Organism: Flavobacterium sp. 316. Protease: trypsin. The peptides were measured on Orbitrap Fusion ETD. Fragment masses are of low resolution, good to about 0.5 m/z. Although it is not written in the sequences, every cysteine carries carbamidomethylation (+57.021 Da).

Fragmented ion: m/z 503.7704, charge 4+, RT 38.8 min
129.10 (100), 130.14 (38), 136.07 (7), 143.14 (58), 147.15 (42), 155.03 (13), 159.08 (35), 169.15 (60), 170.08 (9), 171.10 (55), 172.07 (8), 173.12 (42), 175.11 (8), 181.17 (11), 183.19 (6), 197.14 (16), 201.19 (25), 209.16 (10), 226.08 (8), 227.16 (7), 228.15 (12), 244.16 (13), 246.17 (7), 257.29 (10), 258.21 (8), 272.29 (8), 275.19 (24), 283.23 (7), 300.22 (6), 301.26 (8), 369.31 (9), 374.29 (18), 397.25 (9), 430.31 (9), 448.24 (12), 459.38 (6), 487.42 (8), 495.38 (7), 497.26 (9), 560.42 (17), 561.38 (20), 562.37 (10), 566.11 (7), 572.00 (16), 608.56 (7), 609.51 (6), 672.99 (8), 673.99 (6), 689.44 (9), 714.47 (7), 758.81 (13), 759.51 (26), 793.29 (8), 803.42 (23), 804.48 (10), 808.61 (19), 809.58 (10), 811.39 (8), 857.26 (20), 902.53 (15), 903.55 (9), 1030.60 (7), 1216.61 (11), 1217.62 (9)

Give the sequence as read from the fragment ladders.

The precursor appears at m/z 503.7704 with charge 4+; its neutral mass is 2011.052 Da.

y ions, from the C-terminus, starting at water plus a proton (19.018):
y1 147.15: +128.13 = K/Q
y2 275.19: +128.04 = K/Q
y3 374.29: +99.10 = V
y4 560.42: +186.13 = W
y5 689.44: +129.02 = E
y6 803.42: +113.98 = N
y7 902.53: +99.11 = V
y8 1030.60: +128.07 = K/Q
y9 1216.61: +186.01 = W
Gap from the last y ion to MH+: 795.45 = an open gap

Here is the b series, read from the N-terminus and starting from a proton (1.007):
b2 171.10: +170.09 = possibly A + V, or G + L/I
b3 300.22: +129.12 = E
b4 397.25: +97.03 = P

From b 397.25, y 1216.61 and the neutral mass: 399.21 = an open gap

So far the sequence reads <gap 170.09>EP<gap 399.21>W(K/Q)VNEWV(K/Q)(K/Q), with masses in place of the unread parts.

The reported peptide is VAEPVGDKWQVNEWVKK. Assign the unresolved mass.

170.09: VA, 170.106 by calculation
399.21: VGDK, 399.212 by calculation
Whole peptide: calculated 2011.053 Da, measured 2011.052.

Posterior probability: 99%
Annotated peaks: y1-H2O at 129.10 | a2 at 143.14 | b2 at 171.10 | y1 at 147.15 | W immonium at 159.08 | y2 at 275.19 | y6 at 803.42 | y14 2+ at 857.26 | y13 2+ at 808.61 | y3 at 374.29 | y4 at 560.42 | y14 3+ at 572.00 | y7 at 902.53 | y12 2+ at 758.81 | y9 at 1216.61 | y6 M+1 at 804.48 | y2-H2O at 257.29 | b4 at 397.25 | y7 M+1 at 903.55 | y5 at 689.44 | y9 M+1 at 1217.62 | y11 3+ at 487.42 | y10 2+ at 672.99 | a3 at 272.29 | y8 at 1030.60 | b3 at 300.22